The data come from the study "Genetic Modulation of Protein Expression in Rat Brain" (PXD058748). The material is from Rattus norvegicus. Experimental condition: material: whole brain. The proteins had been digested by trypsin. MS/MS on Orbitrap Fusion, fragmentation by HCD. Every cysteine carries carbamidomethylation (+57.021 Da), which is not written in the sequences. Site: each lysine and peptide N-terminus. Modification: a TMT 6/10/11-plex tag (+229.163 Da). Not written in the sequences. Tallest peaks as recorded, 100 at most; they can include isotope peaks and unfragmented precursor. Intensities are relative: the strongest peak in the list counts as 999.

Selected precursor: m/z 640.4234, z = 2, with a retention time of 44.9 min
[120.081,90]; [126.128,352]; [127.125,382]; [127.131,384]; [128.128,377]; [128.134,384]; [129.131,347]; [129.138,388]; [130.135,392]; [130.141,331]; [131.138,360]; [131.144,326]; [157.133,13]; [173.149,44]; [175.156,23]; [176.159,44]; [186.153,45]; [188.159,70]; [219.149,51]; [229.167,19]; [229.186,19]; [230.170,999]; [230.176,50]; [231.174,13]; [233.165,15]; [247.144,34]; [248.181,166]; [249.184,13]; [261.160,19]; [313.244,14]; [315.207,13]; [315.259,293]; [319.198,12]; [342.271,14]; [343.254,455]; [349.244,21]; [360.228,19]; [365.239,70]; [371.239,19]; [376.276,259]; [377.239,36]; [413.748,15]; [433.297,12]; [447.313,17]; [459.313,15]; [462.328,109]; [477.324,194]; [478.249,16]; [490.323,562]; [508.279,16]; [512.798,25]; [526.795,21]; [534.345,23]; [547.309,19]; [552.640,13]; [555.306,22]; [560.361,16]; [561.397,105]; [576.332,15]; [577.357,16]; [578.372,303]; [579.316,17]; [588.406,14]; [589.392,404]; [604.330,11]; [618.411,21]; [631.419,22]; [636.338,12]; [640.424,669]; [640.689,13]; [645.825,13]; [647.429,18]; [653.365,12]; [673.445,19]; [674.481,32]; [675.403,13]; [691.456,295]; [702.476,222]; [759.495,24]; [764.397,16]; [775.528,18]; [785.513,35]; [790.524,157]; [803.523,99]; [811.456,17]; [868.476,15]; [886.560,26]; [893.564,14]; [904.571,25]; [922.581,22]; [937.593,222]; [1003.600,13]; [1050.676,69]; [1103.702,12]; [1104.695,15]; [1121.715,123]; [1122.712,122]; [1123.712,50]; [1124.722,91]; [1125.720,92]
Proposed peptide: LFVLTTK - 99%
Calculated monoisotopic mass: 1278.8317 Da | Matched intensity: 84% | Bond coverage: 6 of 6 | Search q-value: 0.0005 | Source protein: NudC domain-containing protein 1 (Nudcd1, A0A9K3Y8F7) | Location: 563-569 | Taxon: Rattus norvegicus | Observed mass: 1278.832 Da | Residues whose order the peaks leave open: none
Annotation: cleaved tag at 230.170 | prec++ at 640.424 | b2 at 490.323 | b1 at 343.254 | b3 at 589.392 | reporter at 130.135 | reporter at 129.138 | reporter at 127.131 | reporter at 128.134 | reporter at 127.125 | reporter at 128.128 | reporter at 131.138 | reporter at 126.128 | reporter at 129.131 | reporter at 130.141 | reporter at 131.144 | y3 at 578.372 | y4 at 691.456 | a1 at 315.259 | y1 at 376.276 | b4 at 702.476 | y6 at 937.593 | y2 at 477.324 | y5 at 790.524 | a2 at 462.328 | a3 at 561.397 | b5 at 803.523 | F immonium at 120.081 | int. FV-CO at 219.149 | b5-H2O at 785.513 | int. FV at 247.144 | a4 at 674.481 | b6-H2O at 886.560 | b6 at 904.571 | prec-H2O++ at 631.419 | int. FVL at 360.228 | y4-H2O at 673.445 | a5 at 775.528 | y3-H2O at 560.361 | y2-H2O at 459.313 | cleaved tag 13C at 231.174